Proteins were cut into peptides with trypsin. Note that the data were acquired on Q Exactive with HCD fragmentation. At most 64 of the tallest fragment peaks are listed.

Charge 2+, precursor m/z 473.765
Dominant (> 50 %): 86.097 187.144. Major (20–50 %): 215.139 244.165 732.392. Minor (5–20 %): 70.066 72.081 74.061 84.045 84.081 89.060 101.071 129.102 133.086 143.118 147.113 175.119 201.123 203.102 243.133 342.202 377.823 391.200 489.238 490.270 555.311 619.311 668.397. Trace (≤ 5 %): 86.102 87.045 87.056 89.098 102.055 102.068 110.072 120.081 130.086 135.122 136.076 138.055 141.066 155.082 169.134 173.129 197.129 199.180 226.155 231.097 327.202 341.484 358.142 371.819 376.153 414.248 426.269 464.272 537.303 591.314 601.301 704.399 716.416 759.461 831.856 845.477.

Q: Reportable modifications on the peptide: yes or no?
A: Yes, the peptide bears oxidation on M6.

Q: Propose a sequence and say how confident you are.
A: TLIEVM[Oxidation]PK - 99%

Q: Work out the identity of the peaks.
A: [(147.113, "y1 +K"), (244.165, "y2 +P"), (391.200, "y3 +M[Oxidation]"), (490.270, "y4 +V"), (619.311, "y5 +E"), (732.392, "y6 +I"), (845.477, "y7 +L"), (215.139, "b2 +TL"), (129.102, "y1-H2O"), (130.086, "y1-NH3"), (226.155, "y2-H2O"), (327.202, "y3-CH4SO"), (426.269, "y4-CH4SO"), (555.311, "y5-CH4SO"), (601.301, "y5-H2O"), (668.397, "y6-CH4SO"), (197.129, "b2-H2O"), (74.061, "a1"), (187.144, "a2"), (243.133, "internal-IE"), (342.202, "internal-IEV"), (358.142, "internal-EVM[Oxidation]-H2O"), (376.153, "internal-EVM[Oxidation]"), (489.238, "internal-IEVM[Oxidation]"), (70.066, "imm(P)"), (72.081, "imm(V)"), (84.045, "imm(E-H2O)"), (84.081, "imm(K-NH3)"), (86.097, "imm(L/I)"), (102.055, "imm(E)")]

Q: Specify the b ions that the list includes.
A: b2.